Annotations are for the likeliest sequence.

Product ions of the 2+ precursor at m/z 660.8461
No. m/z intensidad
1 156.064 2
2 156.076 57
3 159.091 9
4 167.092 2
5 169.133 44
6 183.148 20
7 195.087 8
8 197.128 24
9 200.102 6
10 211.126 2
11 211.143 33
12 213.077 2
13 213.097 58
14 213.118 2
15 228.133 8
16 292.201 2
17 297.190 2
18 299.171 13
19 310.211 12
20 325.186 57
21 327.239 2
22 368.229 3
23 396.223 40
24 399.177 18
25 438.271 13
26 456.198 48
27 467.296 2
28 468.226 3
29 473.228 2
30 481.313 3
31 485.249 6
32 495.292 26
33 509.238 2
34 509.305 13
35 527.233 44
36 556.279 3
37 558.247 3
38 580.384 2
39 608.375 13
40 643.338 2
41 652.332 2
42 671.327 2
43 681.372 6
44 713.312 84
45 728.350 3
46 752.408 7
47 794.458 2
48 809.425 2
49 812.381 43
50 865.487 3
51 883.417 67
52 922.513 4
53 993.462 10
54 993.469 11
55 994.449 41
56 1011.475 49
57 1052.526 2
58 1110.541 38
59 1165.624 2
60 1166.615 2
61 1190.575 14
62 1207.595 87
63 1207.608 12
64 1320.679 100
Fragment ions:
* 156.076 = y1
* 213.097 = y2
* 399.177 = y3
* 456.198 = y4
* 527.233 = y5
* 713.312 = y6
* 812.381 = y7
* 883.417 = y8
* 1011.475 = y9
* 1110.541 = y10
* 1207.595 = y11
* 211.143 = b2
* 310.211 = b3
* 438.271 = b4
* 509.305 = b5
* 608.375 = b6
* 794.458 = b7
* 865.487 = b8
* 922.513 = b9
* 195.087 = y2-H2O
* 994.449 = y9-NH3
* 1190.575 = y11-NH3
* 292.201 = b3-H2O
* 183.148 = a2
* 481.313 = a5
* 652.332 = p-NH3(2+)
* 1320.679 = p
* 169.133 = int. PV-CO
* 197.128 = int. PV
* 200.102 = int. QA
* 228.133 = int. VQ
* 299.171 = int. VQA
* 325.186 = int. PVQ
* 396.223 = int. PVQA
* 485.249 = int. QAVW
* 495.292 = int. PVQAV
* 681.372 = int. PVQAVW
* 159.091 = imm. W
Peptide: IPVQAVWAGWGH
Estimated confidence: 99%
Modified residues: none; Formula: C64H89N17O14; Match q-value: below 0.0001; Order taken from the database: none

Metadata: The sample derives from Homo sapiens. Experimental condition: strain: HCT116; material: cells; treatment: doxorubicin and biotin; dose: doxorubicin 1 µM; biotin 50 µM; time: 24 h; medium: McCoy's 5A with dialyzed FBS; extract: streptavidin enrichment of biotinylated proteins. Proteins were digested with trypsin. Run on Q Exactive. The software merged each recognised isotope cluster into one peak at charge 1.